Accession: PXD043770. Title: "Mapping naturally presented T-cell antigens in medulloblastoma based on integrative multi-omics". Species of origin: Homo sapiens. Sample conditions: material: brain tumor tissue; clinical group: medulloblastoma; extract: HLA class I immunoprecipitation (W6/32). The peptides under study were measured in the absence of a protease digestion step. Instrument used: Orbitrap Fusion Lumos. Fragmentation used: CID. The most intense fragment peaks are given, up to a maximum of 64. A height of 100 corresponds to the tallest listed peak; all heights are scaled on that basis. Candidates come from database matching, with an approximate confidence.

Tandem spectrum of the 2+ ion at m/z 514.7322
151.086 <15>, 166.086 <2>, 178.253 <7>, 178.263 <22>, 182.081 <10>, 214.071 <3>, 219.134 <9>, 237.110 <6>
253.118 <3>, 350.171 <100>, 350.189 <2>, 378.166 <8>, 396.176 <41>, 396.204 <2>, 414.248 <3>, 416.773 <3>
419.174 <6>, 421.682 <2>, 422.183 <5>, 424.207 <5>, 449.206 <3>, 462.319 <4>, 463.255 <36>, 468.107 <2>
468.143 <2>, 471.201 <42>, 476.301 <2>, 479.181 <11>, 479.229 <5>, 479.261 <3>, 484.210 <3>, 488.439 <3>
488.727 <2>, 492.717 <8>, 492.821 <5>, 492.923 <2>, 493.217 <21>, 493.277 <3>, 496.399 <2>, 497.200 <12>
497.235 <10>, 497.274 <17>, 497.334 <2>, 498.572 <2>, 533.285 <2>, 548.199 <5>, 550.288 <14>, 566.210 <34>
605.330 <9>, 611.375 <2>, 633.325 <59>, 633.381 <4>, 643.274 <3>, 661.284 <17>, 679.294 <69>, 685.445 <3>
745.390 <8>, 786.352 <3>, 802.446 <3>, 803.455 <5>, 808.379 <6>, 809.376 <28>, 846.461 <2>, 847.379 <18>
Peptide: SEDFSLPAY, confident
Modified residues: none
Share of listed intensity explained: 42%
Protein match: Cytochrome c oxidase subunit 4 isoform 1, mitochondrial (COX4I1, P13073)
Protein's organism: Homo sapiens
Neutral mass: 1027.450 Da
Residues the ladder does not order: S1-F4
Ions assigned: {"182.081": "y1", "253.118": "y2", "350.171": "y3", "463.255": "y4", "479.181": "b4", "548.199": "b5-H2O", "550.288": "y5", "566.210": "b5", "661.284": "b6-H2O", "679.294": "b6", "847.379": "b8"}